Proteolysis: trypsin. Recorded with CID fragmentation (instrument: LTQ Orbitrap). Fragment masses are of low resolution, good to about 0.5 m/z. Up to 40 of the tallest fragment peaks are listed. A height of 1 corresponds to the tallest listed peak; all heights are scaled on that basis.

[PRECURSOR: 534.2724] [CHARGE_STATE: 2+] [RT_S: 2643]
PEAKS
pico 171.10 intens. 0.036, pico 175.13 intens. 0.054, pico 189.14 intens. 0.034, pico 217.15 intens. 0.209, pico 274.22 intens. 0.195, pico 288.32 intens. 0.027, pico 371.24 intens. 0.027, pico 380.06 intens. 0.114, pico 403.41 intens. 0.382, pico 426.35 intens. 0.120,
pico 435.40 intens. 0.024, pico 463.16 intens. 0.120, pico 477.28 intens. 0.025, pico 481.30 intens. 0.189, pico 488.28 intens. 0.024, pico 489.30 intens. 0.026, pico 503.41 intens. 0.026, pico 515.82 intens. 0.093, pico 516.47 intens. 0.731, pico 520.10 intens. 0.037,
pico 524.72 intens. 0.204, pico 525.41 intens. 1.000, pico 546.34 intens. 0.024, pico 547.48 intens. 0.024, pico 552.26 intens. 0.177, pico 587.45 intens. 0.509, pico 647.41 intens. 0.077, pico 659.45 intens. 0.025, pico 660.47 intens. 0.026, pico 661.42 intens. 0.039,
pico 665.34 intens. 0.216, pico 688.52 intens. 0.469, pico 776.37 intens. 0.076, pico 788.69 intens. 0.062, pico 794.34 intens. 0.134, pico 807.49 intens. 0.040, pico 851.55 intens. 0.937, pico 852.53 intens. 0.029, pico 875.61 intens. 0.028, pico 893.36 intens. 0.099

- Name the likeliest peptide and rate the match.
  - TDYTALEVR 99%

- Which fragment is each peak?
  175.13 = y1+; 189.14 = a2+; 217.15 = b2+; 274.22 = y2+; 380.06 = b3+; 403.41 = y3+; 426.35 = y7++; 463.16 = b4-H2O+; 481.30 = b4+; 516.47 = y4+; 525.41 = parent-H2O++; 552.26 = b5+; 587.45 = y5+; 647.41 = b6-H2O+; 665.34 = b6+; 688.52 = y6+; 776.37 = b7-H2O+; 794.34 = b7+; 851.55 = y7+; 852.53 = y7+ M+1; 875.61 = b8-H2O+; 893.36 = b8+

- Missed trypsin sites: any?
  Zero missed sites.

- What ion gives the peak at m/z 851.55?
  m/z 851.55 is due to y7+, that is, the last 7 residues (YTALEVR), charge 1+.

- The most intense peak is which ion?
  That's parent-H2O++ at m/z 525.41, in other words the whole peptide after loss of water.